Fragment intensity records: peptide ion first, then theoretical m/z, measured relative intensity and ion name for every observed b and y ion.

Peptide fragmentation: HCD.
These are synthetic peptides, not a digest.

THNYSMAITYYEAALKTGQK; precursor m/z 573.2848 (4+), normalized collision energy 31
147.113 = 36 (y1)
239.114 = 27 (b2)
353.157 = 9 (b3)
367.650 = 6 (b6++)
408.751 = 6 (y8++)
433.241 = 24 (y4)
473.272 = 9 (y9++)
516.220 = 15 (b4)
554.803 = 82 (y10++)
561.336 = 30 (y5)
603.252 = 27 (b5)
636.335 = 70 (y11++)
674.420 = 21 (y6)
686.859 = 100 (y12++)
734.293 = 36 (b6)
743.401 = 24 (y13++)
745.457 = 33 (y7)
778.920 = 9 (y14++)
805.330 = 76 (b7)
816.494 = 58 (y8)
945.536 = 39 (y9)
1108.600 = 33 (y10)

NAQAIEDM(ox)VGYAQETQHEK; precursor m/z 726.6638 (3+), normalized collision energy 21
186.087 = 20 (b2)
271.140 = 2 (y4++)
276.155 = 2 (y2)
314.146 = 34 (b3)
385.183 = 29 (b4)
386.185 = 4 (y6++)
413.214 = 2 (y3)
485.733 = 2 (y8++)
498.267 = 9 (b5)
541.273 = 1 (y4)
595.775 = 4 (y10++)
627.310 = 2 (b6)
642.321 = 2 (y5)
645.310 = 3 (y11++)
718.827 = 6 (y12++)
771.363 = 3 (y6)
776.341 = 15 (y13++)
840.862 = 60 (y14++)
889.372 = 1 (b8)
897.404 = 65 (y15++)
899.422 = 3 (y7)
932.923 = 100 (y16++)
970.459 = 3 (y8)
988.440 = 17 (b9)
996.952 = 42 (y17++)
1133.522 = 1 (y9)
1190.544 = 4 (y10)

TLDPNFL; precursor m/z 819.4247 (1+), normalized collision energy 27
330.166 = 12 (b3)
393.213 = 6 (y3)
490.266 = 100 (y4)
541.262 = 7 (b5)
605.293 = 25 (y5)
688.330 = 45 (b6)

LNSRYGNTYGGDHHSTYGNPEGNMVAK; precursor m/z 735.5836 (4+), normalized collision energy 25
218.150 = 6 (y2)
423.213 = 100 (y8++)
480.234 = 6 (y9++)
619.323 = 21 (y6)
660.958 = 9 (b18+++)
678.630 = 3 (y19+++)
698.972 = 52 (b19+++)
718.321 = 6 (b13++)
731.323 = 82 (b20+++)
748.366 = 12 (y7)
769.335 = 3 (y22+++)
774.337 = 9 (b21+++)
831.359 = 3 (b23+++)
845.419 = 45 (y8)
880.890 = 6 (b16++)
904.733 = 3 (y25+++)
906.443 = 6 (b8)
935.910 = 18 (y18++)
942.748 = 6 (y26+++)
962.422 = 9 (b17++)
990.933 = 18 (b18++)
1017.442 = 9 (y19++)
1047.954 = 55 (b19++)

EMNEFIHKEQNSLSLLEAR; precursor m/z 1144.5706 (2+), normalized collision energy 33
175.119 = 56 (y1)
246.156 = 100 (y2)
261.090 = 10 (b2)
375.133 = 14 (b3)
375.199 = 31 (y3)
488.283 = 14 (y4)
504.176 = 49 (b4)
601.367 = 9 (y5)
651.244 = 41 (b5)
688.399 = 20 (y6)
762.910 = 67 (y13++)
888.515 = 31 (y8)
901.387 = 30 (b7)
1002.558 = 27 (y9)
1029.482 = 38 (b8)
1130.616 = 58 (y10)
1259.659 = 94 (y11)
1387.754 = 60 (y12)
1524.813 = 36 (y13)

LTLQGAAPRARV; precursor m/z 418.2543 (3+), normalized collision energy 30
118.086 = 2 (y1)
215.139 = 15 (b2)
335.211 = 2 (y6++)
370.730 = 2 (y7++)
399.241 = 38 (y8++)
463.270 = 58 (y9++)
519.812 = 100 (y10++)
570.336 = 74 (y11++)
797.474 = 2 (y8)
908.531 = 1 (b9)

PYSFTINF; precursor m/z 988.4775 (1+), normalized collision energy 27
166.086 = 29 (y1)
261.123 = 55 (b2)
348.155 = 98 (b3)
495.224 = 29 (b4)
596.271 = 100 (b5)
709.356 = 51 (b6)

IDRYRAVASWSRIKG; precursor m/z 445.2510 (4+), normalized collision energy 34
204.134 = 10 (y2)
229.118 = 10 (b2)
352.696 = 13 (b5++)
373.719 = 6 (y6++)
388.214 = 29 (b6++)
417.235 = 8 (y7++)
437.748 = 24 (b7++)
473.267 = 43 (b8++)
473.319 = 5 (y4)
487.928 = 100 (b12+++)
516.783 = 78 (b9++)
525.623 = 14 (b13+++)
555.638 = 6 (y14+++)
560.352 = 46 (y5)
568.322 = 24 (b14+++)
609.823 = 11 (b10++)
731.389 = 6 (b12++)
746.431 = 11 (y6)
775.421 = 8 (b6)
833.463 = 8 (y7)

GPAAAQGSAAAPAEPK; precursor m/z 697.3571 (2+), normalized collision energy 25
147.113 = 3 (y1)
155.081 = 10 (b2)
226.119 = 25 (b3)
244.166 = 100 (y2)
297.156 = 36 (b4)
368.193 = 41 (b5)
373.208 = 6 (y3)
444.245 = 3 (y4)
496.251 = 27 (b6)
513.764 = 3 (y11++)
541.298 = 89 (y5)
549.283 = 2 (y12++)
553.273 = 6 (b7)
612.335 = 24 (y6)
640.305 = 6 (b8)
668.846 = 4 (y15++)
683.372 = 19 (y7)
711.342 = 9 (b9)
754.409 = 17 (y8)
782.379 = 15 (b10)
841.441 = 18 (y9)
853.416 = 45 (b11)
898.463 = 85 (y10)
950.469 = 2 (b12)
1021.506 = 7 (b13)
1026.521 = 48 (y11)
1097.559 = 48 (y12)
1150.549 = 53 (b14)
1168.596 = 16 (y13)
1239.633 = 9 (y14)

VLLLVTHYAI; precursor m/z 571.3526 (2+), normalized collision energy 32
132.102 = 11 (y1)
203.139 = 3 (y2)
213.160 = 100 (b2)
326.244 = 31 (b3)
366.202 = 2 (y3)
439.328 = 5 (b4)
465.276 = 1 (y8++)
503.261 = 22 (y4)
604.309 = 24 (y5)
703.377 = 27 (y6)
776.503 = 4 (b7)
816.461 = 30 (y7)
929.545 = 38 (y8)
939.566 = 6 (b8)
1010.603 = 4 (b9)
1042.630 = 7 (y9)

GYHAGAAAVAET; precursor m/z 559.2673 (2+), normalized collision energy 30
120.066 = 52 (y1)
249.108 = 14 (y2)
320.145 = 7 (y3)
350.164 = 13 (b8++)
358.151 = 11 (b3)
399.698 = 26 (b9++)
429.188 = 12 (b4)
435.217 = 10 (b10++)
557.247 = 13 (b6)
628.284 = 29 (b7)
699.321 = 100 (b8)
760.384 = 7 (y9)
798.389 = 94 (b9)
869.426 = 65 (b10)

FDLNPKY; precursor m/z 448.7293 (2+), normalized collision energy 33
182.081 = 26 (y1)
263.103 = 38 (b2)
310.176 = 25 (y2)
376.187 = 4 (b3)
407.229 = 100 (y3)
521.272 = 13 (y4)
634.356 = 20 (y5)
749.383 = 37 (y6)